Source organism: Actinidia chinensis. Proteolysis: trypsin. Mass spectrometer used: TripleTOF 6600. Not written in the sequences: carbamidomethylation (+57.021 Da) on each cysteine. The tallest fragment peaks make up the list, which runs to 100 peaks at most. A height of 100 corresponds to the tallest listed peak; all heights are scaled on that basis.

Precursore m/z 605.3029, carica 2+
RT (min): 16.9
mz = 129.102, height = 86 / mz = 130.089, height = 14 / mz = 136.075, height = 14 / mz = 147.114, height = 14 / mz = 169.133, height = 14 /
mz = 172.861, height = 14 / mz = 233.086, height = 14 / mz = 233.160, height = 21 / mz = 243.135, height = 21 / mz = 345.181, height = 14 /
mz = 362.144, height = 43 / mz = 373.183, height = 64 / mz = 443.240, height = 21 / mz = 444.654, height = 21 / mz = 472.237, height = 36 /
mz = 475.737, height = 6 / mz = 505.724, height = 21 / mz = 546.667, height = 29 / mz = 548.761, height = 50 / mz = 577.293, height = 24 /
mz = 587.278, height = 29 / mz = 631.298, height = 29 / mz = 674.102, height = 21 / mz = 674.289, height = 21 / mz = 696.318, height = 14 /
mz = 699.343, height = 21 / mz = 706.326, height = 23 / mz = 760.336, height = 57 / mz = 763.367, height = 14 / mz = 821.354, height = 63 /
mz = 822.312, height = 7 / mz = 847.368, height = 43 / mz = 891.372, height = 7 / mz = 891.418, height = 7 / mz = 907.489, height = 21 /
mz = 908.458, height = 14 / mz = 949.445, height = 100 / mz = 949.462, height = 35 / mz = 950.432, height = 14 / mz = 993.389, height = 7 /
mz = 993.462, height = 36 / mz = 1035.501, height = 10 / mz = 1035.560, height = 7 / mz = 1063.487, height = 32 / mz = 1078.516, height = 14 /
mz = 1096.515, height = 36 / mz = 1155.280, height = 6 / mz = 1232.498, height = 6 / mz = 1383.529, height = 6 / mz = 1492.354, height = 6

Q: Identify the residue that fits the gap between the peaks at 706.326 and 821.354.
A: The match is aspartate (D): gap 115.028, residue mass 115.027.

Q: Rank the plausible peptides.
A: LFKDEATEEK
How sure: 99%

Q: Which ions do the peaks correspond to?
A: 949.445 (y8), 129.102 (y1-H2O), 821.354 (y7), 548.761 (y9^2+), 1096.515 (y9), 1063.487 (b9), 706.326 (y6), 130.089 (y1-NH3), 147.114 (y1), 1078.516 (y9-H2O), 1035.501 (a9)

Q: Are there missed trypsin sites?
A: Missed after K3; count 1.

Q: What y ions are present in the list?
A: y1, y6, y7, y8 and y9.

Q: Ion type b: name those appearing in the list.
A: b9.